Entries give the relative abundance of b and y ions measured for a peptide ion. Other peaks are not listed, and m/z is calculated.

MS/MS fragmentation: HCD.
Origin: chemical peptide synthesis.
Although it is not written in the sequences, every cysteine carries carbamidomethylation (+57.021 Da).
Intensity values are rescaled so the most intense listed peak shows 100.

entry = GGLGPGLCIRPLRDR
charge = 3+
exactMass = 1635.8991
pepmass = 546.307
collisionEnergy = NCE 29
mass/charge	Abundance	Annotation
115.050	1	b2
175.119	46	y1
228.134	20	b3
285.156	21	b4
290.146	1	y2
439.230	1	b6
446.247	6	y3
463.288	1	y7(2+)
543.303	10	y8(2+)
599.846	6	y9(2+)
628.356	16	y10(2+)
656.384	3	y5
674.388	3	b13(2+)
676.883	87	y11(2+)
705.393	100	y12(2+)
731.901	13	b14(2+)
761.935	3	y13(2+)
//

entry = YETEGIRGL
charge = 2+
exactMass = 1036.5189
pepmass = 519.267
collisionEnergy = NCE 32
mass/charge	Abundance	Annotation
132.102	3	y1
293.113	23	b2
345.224	6	y3
373.214	2	y7(2+)
394.161	3	b3
458.309	3	y4
515.330	34	y5
644.373	21	y6
745.420	100	y7
874.463	22	y8
//

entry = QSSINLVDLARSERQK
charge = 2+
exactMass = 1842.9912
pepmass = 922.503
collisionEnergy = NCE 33
mass/charge	Abundance	Annotation
216.098	14	b2
431.272	29	y3
494.288	100	y8(2+)
647.347	29	y5
785.421	29	b14(2+)
849.450	71	b15(2+)
857.436	43	b8
970.520	29	b9
987.569	86	y8
//

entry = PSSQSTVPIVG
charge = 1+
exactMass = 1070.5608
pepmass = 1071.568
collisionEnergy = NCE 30
mass/charge	Abundance	Annotation
175.108	3	y2
185.092	13	b2
272.124	13	b3
385.245	41	y4
400.183	100	b4
484.313	12	y5
487.215	49	b5
588.262	37	b6
687.331	55	b7
784.384	12	b8
897.468	12	b9
996.536	5	b10
//

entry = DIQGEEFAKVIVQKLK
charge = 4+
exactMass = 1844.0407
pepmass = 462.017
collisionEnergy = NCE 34
mass/charge	Abundance	Annotation
147.113	56	y1
229.118	44	b2
260.197	33	y2
308.213	11	y5(2+)
357.177	6	b3
364.755	11	y6(2+)
388.292	33	y3
414.289	11	y7(2+)
478.337	22	y8(2+)
513.855	33	y9(2+)
516.350	50	y4
587.390	50	y10(2+)
615.419	100	y5
651.911	44	y11(2+)
716.432	11	y12(2+)
728.503	56	y6
744.943	17	y13(2+)
827.571	33	y7
//

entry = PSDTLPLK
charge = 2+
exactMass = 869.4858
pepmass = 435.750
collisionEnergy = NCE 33
mass/charge	Abundance	Annotation
147.113	86	y1
185.092	10	b2
260.197	22	y2
300.119	15	b3
357.250	100	y3
401.167	20	b4
470.334	6	y4
514.251	29	b5
571.381	13	y5
686.408	17	y6
773.440	57	y7
//

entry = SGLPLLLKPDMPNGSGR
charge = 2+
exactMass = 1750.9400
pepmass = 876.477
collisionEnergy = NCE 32
mass/charge	Abundance	Annotation
175.119	5	y1
258.145	7	b3
355.198	10	b4
468.282	16	b5
529.756	6	y10(2+)
581.366	18	b6
587.290	8	y6
694.450	8	b7
718.330	39	y7
747.909	33	y14(2+)
804.451	3	y15(2+)
833.357	3	y8
930.410	100	y9
1034.625	3	b10
1058.505	42	y10
1171.589	36	y11
1284.673	16	y12
1397.757	6	y13
1494.810	11	y14
//

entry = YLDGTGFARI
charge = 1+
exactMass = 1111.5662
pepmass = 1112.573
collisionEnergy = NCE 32
mass/charge	Abundance	Annotation
277.155	1	b2
288.203	2	y2
359.240	2	y3
563.330	2	y5
664.378	1	y6
721.399	100	y7
754.341	2	b7
836.426	3	y8
981.479	6	b9
//